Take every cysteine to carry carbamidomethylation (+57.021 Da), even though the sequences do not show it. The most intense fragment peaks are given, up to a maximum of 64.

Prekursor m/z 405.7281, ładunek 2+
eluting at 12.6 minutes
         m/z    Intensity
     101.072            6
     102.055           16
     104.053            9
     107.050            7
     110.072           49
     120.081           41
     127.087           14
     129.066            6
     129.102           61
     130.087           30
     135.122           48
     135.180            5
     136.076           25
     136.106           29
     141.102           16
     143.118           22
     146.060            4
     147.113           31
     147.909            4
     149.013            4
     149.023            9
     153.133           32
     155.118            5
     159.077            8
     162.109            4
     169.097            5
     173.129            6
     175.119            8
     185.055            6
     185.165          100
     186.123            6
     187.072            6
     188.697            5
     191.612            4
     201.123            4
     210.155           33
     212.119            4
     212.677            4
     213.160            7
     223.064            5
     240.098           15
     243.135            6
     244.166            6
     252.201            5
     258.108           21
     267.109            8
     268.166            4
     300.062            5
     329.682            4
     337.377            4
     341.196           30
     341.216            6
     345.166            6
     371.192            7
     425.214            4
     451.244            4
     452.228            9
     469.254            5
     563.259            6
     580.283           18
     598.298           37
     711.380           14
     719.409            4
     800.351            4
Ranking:
* VIEQMGK[+6.0201] 99%
Precursor error: +0.5 ppm; Intensity explained: 44%; Bonds covered: 6 of 6; Stretches of unproven order: none
Annotated peaks: imm(Q) = 101.072, imm(E) = 102.055, imm(M) = 104.053, y1-H2O = 135.122, y1-NH3 = 136.106, y1 = 153.133, a2 = 185.165, y2 = 210.155, b2 = 213.160, y3 = 341.196, internal-IEQ = 371.192, y4-H2O = 451.244, y4-NH3 = 452.228, y4 = 469.254, y5-H2O = 580.283, y5 = 598.298, y6 = 711.380

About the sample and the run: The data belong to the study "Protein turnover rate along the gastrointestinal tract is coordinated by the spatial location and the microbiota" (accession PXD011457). Species of origin: Mus musculus. Sample details: treatment: germ-free. Digestion was done with trypsin. Fragmentation = HCD.